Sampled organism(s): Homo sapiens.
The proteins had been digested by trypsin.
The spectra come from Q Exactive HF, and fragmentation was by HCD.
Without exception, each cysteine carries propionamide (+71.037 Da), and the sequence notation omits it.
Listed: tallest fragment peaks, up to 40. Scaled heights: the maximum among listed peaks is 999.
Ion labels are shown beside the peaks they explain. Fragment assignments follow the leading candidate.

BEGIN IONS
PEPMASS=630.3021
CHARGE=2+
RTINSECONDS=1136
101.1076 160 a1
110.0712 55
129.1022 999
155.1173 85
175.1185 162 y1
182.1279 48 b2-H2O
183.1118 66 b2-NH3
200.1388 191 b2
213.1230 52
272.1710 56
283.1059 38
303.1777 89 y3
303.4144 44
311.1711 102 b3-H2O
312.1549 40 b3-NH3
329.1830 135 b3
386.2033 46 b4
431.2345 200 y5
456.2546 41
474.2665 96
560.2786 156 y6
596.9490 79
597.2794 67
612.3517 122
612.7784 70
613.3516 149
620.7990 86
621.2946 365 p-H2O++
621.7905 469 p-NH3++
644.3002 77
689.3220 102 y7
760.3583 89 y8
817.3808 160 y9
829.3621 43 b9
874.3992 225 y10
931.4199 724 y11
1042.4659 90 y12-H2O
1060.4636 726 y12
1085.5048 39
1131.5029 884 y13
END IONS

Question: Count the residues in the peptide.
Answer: It has 14 residues.

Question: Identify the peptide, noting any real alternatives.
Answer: KAEGGGAEEGAGAR
ID confidence: 0.99

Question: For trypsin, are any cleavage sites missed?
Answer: Yes; the enzyme missed 1, after K1.

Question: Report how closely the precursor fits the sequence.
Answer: With a calculated m/z of 630.3024, the error comes to -0.4 ppm.